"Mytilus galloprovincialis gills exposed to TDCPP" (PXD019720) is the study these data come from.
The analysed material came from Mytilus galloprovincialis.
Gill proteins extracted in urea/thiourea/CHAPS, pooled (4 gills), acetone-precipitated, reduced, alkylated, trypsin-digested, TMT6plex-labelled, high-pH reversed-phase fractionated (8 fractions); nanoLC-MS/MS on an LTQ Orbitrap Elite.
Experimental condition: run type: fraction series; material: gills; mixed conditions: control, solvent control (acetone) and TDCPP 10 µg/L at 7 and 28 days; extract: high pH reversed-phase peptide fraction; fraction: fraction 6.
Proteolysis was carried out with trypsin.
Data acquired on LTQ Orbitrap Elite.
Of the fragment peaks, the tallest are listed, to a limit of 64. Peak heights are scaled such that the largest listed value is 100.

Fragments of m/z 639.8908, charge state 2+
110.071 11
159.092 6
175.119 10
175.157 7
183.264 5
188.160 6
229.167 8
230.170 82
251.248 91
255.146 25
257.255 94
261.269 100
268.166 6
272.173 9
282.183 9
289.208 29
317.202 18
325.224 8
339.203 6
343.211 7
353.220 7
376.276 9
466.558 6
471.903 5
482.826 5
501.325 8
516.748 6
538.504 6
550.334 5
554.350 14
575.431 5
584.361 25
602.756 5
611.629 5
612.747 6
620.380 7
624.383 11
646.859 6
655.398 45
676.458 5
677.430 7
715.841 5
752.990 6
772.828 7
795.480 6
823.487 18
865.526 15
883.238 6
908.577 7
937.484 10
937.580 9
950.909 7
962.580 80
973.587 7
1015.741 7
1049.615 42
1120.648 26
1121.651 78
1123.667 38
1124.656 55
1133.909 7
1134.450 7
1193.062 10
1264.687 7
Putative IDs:
1. [+229.1629]-SPGLAPALAPR - 99%
Elemental formula: C55[13C]4H100N15[15N]O15; Calculated monoisotopic mass: 1277.7659 Da; Precursor mass error: +0.9 ppm; Bond coverage: 8 of 10; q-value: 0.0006; Protein match: PDZ domain-containing protein (MGAL_10B048500, A0A8B6EFB2); Organism: Mytilus galloprovincialis
Interpreted peaks: 175.119: y1 | 230.170: cleaved tag | 255.146: y2-NH3 | 268.166: internal PGL | 272.173: y2 | 282.183: internal LAP | 289.208: a1 | 317.202: b1 | 339.203: internal PGLA | 343.211: y3 | 353.220: internal LAPA | 584.361: b4 | 624.383: y6 | 655.398: b5 | 823.487: b7 | 865.526: y9 | 962.580: y10